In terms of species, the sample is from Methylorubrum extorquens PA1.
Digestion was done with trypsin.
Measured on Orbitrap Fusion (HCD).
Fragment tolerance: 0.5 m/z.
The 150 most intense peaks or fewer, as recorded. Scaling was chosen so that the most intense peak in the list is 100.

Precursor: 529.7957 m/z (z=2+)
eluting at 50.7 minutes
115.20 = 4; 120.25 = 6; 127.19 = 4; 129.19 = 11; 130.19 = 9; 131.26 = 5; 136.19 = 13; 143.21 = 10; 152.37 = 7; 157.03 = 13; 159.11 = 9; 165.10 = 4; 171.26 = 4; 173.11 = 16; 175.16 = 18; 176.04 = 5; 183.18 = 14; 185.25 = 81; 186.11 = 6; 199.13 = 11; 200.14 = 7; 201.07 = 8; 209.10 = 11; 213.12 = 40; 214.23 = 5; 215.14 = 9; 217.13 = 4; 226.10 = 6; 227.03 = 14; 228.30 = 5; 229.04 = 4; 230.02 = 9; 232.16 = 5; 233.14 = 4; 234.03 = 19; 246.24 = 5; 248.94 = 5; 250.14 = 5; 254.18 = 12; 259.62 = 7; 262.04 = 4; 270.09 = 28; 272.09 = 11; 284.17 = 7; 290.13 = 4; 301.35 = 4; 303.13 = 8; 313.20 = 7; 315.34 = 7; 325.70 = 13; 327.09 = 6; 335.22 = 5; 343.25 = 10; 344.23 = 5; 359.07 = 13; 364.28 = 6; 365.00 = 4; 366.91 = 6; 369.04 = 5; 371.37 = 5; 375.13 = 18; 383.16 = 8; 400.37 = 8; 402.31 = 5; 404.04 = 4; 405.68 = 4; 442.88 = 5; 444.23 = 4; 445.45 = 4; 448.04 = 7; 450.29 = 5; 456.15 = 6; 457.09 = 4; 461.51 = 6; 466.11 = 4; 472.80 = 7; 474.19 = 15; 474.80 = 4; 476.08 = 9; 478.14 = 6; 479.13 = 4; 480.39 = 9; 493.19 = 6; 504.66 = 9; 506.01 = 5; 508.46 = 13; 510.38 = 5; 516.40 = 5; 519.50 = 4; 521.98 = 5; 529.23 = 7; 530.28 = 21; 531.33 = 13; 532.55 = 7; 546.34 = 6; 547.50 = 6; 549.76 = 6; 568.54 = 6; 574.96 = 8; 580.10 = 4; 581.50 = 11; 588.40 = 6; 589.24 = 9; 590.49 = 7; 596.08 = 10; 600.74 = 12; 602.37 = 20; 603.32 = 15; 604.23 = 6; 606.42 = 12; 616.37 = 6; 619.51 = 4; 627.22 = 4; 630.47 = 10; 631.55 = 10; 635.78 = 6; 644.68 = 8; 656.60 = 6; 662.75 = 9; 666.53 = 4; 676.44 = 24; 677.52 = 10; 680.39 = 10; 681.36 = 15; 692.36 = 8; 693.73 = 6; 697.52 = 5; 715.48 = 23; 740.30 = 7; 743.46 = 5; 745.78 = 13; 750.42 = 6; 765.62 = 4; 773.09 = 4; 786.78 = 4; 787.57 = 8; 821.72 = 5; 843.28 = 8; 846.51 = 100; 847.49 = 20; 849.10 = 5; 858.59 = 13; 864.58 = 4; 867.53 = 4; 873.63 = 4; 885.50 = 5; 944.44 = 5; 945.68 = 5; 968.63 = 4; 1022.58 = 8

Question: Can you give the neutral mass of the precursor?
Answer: First m/z − 1.00728, then × 2: 1057.577 Da.

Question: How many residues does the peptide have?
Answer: Residue count: 10.

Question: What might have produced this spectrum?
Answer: {"VIGLSDDIAR": "almost certain, 99%"}

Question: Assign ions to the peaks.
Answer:
175.16 → y1
246.24 → y2
359.07 → y3
474.19 → y4
589.24 → y5
676.44 → y6
846.51 → y8
480.39 → y9++
213.12 → b2
270.09 → b3
383.16 → b4
157.03 → y1-H2O
185.25 → a2
677.52 → y6 iso1
847.49 → y8 iso1

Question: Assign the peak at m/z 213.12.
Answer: m/z: 213.12 | Ion: b2 | Description: the first 2 residues (VI), charge 1+

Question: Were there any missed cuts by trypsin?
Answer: No site was missed.